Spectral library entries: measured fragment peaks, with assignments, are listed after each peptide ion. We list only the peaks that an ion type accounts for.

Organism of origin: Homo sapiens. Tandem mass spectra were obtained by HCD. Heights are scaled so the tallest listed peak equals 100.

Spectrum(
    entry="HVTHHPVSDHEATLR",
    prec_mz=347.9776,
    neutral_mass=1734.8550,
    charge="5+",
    m_z=[110.07,158.09,169.13,175.12,197.13,209.14,235.12,237.13,239.11,253.09,267.11,271.18,275.13,288.20,306.65,322.11,338.18,340.13,363.70,376.17,383.18,389.25,399.19,442.28,447.25,455.72,457.23,460.29,464.73,469.17,475.24,496.74,505.26,505.74,514.26,514.76,536.24,571.32,584.31,589.33,612.30,726.39],
    rel_int=[100,5,22,28,5,14,3,19,5,3,4,4,3,20,16,7,3,5,13,3,4,16,8,5,6,7,9,29,9,4,22,3,3,12,3,3,3,5,3,19,8,3],
    assignment=["imm H","y1-NH3","int. PV-CO","y1","int. PV","a2","int. HP","b2","int. TH","int. DH","int. HE","y2-NH3","int. HH","y2","b5++","int. SDH-H2O","b3","int. SDH","y6++","int. THH","b10+++","y3","int. PVSD","y4-H2O","a4","y8-H2O++","b4-H2O","y4","y8++","int. SDHE","b4","b9-H2O++","y9-H2O++","b9++","y9++","y9++ 13C","int. PVSDH","y5-H2O","a5","y5","b5","y6"]
)
Probability correct: 99%

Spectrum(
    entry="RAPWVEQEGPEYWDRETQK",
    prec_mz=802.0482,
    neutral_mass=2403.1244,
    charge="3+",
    m_z=[129.10,130.09,136.08,147.11,159.09,227.10,228.15,257.16,331.19,376.22,483.28,511.28,563.27,582.35,610.35,661.36,676.32,704.83,739.39,759.37,776.39,796.38,824.87,867.45,944.47,950.45,962.46,968.49,979.45,996.49,1053.51,1056.49,1065.49,1107.52,1108.51,1116.02,1125.53,1129.52,1236.56,1279.59,1280.59,1351.64,1408.64,1743.75],
    rel_int=[48,28,51,37,14,37,11,10,50,10,11,54,25,46,96,34,11,62,100,12,34,26,12,40,11,12,58,42,12,88,81,27,28,12,30,11,40,47,10,27,28,25,37,10],
    assignment=["y1-H2O","y1-NH3","imm Y","y1","imm W","int. PE","b2","y2-H2O","y5++","y3","a4","b4","y8++","a5","b5","y5","y10++","y11++","b6","y6-NH3","y6","p-NH3+++","y13-NH3++","b7","y7-H2O","b15++","y7","a8","b8-NH3","b8","b9","b17-H2O++","b17++","y8-H2O","y8-NH3","y18-NH3++","y8","b18++","y9-H2O","b11","b11 13C","y10","y11","b14"]
)
Probability correct: 99%